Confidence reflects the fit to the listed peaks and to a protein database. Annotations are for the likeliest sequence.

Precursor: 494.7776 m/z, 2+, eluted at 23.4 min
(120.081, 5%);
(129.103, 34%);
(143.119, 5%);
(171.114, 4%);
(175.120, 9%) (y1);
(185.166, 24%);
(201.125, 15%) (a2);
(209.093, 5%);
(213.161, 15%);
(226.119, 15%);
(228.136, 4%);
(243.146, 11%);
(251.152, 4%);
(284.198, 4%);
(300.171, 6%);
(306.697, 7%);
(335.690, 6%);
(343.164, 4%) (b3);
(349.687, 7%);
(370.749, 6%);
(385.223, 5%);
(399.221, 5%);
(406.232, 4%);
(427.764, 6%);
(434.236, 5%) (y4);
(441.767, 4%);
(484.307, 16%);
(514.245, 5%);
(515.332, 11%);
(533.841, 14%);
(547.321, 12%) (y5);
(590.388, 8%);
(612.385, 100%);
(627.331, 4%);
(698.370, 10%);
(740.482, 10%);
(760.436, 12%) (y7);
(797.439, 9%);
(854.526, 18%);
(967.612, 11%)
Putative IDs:
1. DINVLTGTR (fairly confident)
Monoisotopic mass: 987.5349 Da
Precursor mass error: +5.8 ppm
Intensity explained: 12%
Backbone bonds with an ion: 5 of 8
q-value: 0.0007
Source protein: NADPH-dependent 2,4-dienoyl-CoA reductase, sulfur reductase (SAMN02745219_03268, A0A1M6LXL7)
Residues: 82-90
Probably co-isolated: M(ox)KHTLAVLVLNKPGVLAR [z=4] - b4 514.245, y5 515.332, y6 612.385, b5 627.331, b6 698.370, y7 740.482, b7 797.439, y8 854.526, y9 967.612

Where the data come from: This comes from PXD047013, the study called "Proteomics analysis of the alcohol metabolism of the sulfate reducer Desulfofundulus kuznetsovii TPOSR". Organism: Desulfofundulus sp. TPOSR. Recorded for this sample: strain: TPOSR (DSM 110707); genome: GCF_011393055.1; material: cells; treatment: lactate (20 mM) as electron donor; time: mid-exponential phase. Protease for the digest: trypsin. Mass spectrometer: Orbitrap Exploris 480. Fragmentation method: HCD.